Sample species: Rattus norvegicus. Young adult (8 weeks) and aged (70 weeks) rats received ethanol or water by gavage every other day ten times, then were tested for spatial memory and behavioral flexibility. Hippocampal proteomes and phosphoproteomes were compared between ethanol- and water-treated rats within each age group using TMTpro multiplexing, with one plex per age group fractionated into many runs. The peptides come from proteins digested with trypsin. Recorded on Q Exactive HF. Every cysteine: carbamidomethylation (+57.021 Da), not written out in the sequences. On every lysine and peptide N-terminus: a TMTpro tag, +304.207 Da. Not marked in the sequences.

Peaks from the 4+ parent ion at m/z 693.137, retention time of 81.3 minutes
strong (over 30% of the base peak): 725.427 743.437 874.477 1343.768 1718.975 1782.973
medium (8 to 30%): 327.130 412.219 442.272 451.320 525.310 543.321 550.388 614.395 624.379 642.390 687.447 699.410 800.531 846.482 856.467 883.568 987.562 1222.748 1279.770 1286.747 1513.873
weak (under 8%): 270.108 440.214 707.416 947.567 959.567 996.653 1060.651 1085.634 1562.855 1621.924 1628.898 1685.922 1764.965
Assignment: HTVTMIPGDGIGPELM[+15.9949]LHVK
Confidence: 99%
PTMs: oxidation on M16; Formula: C111[13C]14H207N27[15N]4O34S2; Calculated monoisotopic mass: 2768.5214 Da; Explained intensity: 94%; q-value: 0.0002; Source protein: Isocitrate dehydrogenase [NAD] subunit gamma 1, mitochondrial (Idh3g, P41565); Species: Rattus norvegicus; Neutral mass: 2768.519 Da; Residues whose order the peaks leave open: G10-I11, P13-E14
Peak assignments:
- internal PGD, 270.108
- internal PGDG, 327.130
- internal PGDGI, 440.214
- b1, 442.272
- y1, 451.320
- b2-H2O, 525.310
- b2, 543.321
- y2, 550.388
- a3, 614.395
- b3-H2O, 624.379
- b3, 642.390
- y3, 687.447
- b4-H2O, 725.427
- b4, 743.437
- y4, 800.531
- a5, 846.482
- b5-H2O, 856.467
- b5, 874.477
- y5-CH4SO, 883.568
- y5, 947.567
- a6, 959.567
- b6, 987.562
- y6-CH4SO, 996.653
- y6, 1060.651
- y8-CH4SO, 1222.748
- y9-CH4SO, 1279.770
- y8, 1286.747
- y9, 1343.768
- y11, 1513.873
- y13-CH4SO, 1621.924
- y12, 1628.898
- y13, 1685.922
- y14-CH4SO, 1718.975
- y14-H2O, 1764.965
- y14, 1782.973